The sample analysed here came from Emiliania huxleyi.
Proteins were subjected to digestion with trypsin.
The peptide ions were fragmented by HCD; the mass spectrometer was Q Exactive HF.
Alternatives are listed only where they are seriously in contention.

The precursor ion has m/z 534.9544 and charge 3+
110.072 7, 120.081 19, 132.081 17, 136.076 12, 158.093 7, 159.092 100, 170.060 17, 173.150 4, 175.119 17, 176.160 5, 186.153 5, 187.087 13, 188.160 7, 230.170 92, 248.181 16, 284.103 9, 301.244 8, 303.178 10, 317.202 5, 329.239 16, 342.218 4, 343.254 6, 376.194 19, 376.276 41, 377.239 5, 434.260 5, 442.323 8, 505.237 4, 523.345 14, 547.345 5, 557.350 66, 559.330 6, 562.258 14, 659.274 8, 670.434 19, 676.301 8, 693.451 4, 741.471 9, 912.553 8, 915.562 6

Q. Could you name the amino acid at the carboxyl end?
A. That is arginine (R).

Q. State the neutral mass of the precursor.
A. Evaluating 3 × (m/z − 1.00728) gives 1601.841 Da.

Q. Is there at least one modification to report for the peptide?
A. Yes, the peptide has a TMT 6/10/11-plex tag on the N-terminus.

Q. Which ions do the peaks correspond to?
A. 175.119 = y1 +R; 376.194 = y3 +SN; 505.237 = y4 +E; 562.258 = y5 +G; 676.301 = y6 +N; 329.239 = b1 +(tmt)-V; 442.323 = b2 +L; 557.350 = b3 +D; 670.434 = b4 +L; 741.471 = b5 +A; 158.093 = y1-NH3; 659.274 = y6-NH3; 301.244 = a1; 159.092 = W immonium; 230.170 = tag ion

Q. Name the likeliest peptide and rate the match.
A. (tmt)-VLDLAWNGESNR (prob. 99%)

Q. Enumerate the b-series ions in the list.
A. b1, b2, b3, b4 and b5.

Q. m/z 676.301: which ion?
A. m/z 676.301 represents y6, namely the last 6 residues (NGESNR), charge 1+.

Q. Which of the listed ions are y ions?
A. y1, y3, y4, y5 and y6.